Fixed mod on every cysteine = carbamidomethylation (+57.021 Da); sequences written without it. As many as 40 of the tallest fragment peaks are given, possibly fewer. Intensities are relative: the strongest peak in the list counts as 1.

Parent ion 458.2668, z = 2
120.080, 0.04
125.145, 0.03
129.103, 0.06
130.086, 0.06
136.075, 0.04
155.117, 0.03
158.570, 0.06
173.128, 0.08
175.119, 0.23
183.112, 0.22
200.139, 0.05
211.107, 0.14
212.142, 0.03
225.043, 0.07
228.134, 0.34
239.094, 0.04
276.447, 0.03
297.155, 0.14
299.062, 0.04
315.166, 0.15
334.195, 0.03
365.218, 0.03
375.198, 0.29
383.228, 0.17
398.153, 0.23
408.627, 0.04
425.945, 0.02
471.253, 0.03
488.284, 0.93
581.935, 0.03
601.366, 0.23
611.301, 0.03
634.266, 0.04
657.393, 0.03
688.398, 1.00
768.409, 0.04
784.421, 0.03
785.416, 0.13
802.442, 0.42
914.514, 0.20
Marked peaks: 688.40 y6 | 488.28 y4 | 228.13 b2 | 375.20 y3 | 175.12 y1 | 601.37 y5 | 315.17 b3 | 211.11 b2-NH3 | 297.16 b3-H2O | 200.14 a2 | 471.25 y4-NH3
First choice: NLSLLQ[Deamidated]AR
P(correct): 85%
Alternatives: LNSLLQ[Deamidated]AR (prob. 15%)
Mods: deamidation on Q6 | Molecular formula: C39H70N12O13 | Error: +0.6 ppm | Cleavages seen: 5 of 7 | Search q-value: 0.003 | Protein match: Outer membrane protein TolC (tolC, P02930) | Protein's organism: Escherichia coli | Measured neutral mass: 914.519 Da | Order not fixed by the main ion series: N1-L2, Q6-A7

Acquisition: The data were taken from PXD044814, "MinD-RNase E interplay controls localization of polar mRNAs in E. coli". The specimen is from Escherichia coli. Minicells purified and lysed; anti-GFP pull-down of MS2-GFP-bound mRNA-protein complexes; on-bead trypsin digestion, C18 stage tips; nano-UPLC (Easy-nLC1000) 240-min gradient on Q Exactive Plus, HCD; MaxQuant/Perseus analysis. The sample: strain: chi1488 (minicell-producing); material: minicells (cell poles); extract: anti-GFP pull-down of MS2-GFP-bound RNA, on-bead tryptic digest. Proteins were cut into peptides with trypsin. Instrument for these spectra: Q Exactive Plus. Note that fragments of known charge are reported as if singly charged.